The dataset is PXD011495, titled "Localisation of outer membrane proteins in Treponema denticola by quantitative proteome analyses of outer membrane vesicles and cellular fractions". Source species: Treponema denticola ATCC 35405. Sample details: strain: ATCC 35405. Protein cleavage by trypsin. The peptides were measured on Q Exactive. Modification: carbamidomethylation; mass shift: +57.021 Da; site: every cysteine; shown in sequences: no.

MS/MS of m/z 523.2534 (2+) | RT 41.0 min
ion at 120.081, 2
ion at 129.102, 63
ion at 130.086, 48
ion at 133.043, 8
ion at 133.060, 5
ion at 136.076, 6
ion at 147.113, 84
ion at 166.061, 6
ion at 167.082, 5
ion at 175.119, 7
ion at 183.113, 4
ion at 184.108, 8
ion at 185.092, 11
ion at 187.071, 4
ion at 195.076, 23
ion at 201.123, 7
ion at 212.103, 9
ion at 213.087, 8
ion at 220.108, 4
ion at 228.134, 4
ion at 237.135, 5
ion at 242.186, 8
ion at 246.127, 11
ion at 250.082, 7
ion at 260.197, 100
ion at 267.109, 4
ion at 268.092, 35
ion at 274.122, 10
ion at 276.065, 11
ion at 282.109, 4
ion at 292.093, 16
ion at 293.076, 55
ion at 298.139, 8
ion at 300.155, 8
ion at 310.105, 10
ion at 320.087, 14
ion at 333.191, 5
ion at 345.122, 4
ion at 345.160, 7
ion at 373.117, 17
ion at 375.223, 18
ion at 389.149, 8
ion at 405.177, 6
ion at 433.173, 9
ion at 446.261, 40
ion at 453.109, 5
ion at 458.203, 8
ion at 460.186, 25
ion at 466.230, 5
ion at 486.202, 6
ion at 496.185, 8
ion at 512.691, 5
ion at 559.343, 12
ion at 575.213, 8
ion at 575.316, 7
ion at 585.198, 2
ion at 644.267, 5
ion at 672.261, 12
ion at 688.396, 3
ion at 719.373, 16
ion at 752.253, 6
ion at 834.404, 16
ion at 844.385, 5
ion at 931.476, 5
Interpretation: NPDCLADIK
Confidence in the match: near certain, 99%
Other possibilities: none close
PTMs: only the fixed ones
Elemental formula: C43H72N12O16S
Theoretical neutral mass: 1044.4910 Da
Error: +1.2 ppm
Intensity explained: 68%
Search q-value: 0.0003
Source protein: Lipoprotein, putative (TDE_1072, Q73NT0)
Order not shown by the fragments: none
Fragment ions:
ion at 120.081, 2 <?>
ion at 129.102, 63 <y1-H2O>
ion at 130.086, 48 <y1-NH3>
ion at 133.043, 8 <imm(C(cam))>
ion at 133.060, 5 <?>
ion at 136.076, 6 <?>
ion at 147.113, 84 <y1>
ion at 166.061, 6 <?>
ion at 167.082, 5 <?>
ion at 175.119, 7 <?>
ion at 183.113, 4 <?>
ion at 184.108, 8 <a2>
ion at 185.092, 11 <int PD-CO>
ion at 187.071, 4 <int AD>
ion at 195.076, 23 <b2-NH3>
ion at 201.123, 7 <?>
ion at 212.103, 9 <b2>
ion at 213.087, 8 <int PD>
ion at 220.108, 4 <?>
ion at 228.134, 4 <?>
ion at 237.135, 5 <?>
ion at 242.186, 8 <y2-H2O>
ion at 246.127, 11 <int CL-CO>
ion at 250.082, 7 <?>
ion at 260.197, 100 <y2>
ion at 267.109, 4 <?>
ion at 268.092, 35 <?>
ion at 274.122, 10 <int CL>
ion at 276.065, 11 <int DC>
ion at 282.109, 4 <?>
ion at 292.093, 16 <?>
ion at 293.076, 55 <?>
ion at 298.139, 8 <?>
ion at 300.155, 8 <int LAD>
ion at 310.105, 10 <b3-NH3>
ion at 320.087, 14 <?>
ion at 333.191, 5 <?>
ion at 345.122, 4 <?>
ion at 345.160, 7 <int CLA>
ion at 373.117, 17 <int PDC>
ion at 375.223, 18 <y3>
ion at 389.149, 8 <int DCL>
ion at 405.177, 6 <?>
ion at 433.173, 9 <?>
ion at 446.261, 40 <y4>
ion at 453.109, 5 <?>
ion at 458.203, 8 <?>
ion at 460.186, 25 <int DCLA>
ion at 466.230, 5 <y8++>
ion at 486.202, 6 <int PDCL>
ion at 496.185, 8 <?>
ion at 512.691, 5 <?>
ion at 559.343, 12 <y5>
ion at 575.213, 8 <?>
ion at 575.316, 7 <?>
ion at 585.198, 2 <?>
ion at 644.267, 5 <?>
ion at 672.261, 12 <int PDCLAD>
ion at 688.396, 3 <?>
ion at 719.373, 16 <y6>
ion at 752.253, 6 <?>
ion at 834.404, 16 <y7>
ion at 844.385, 5 <?>
ion at 931.476, 5 <?>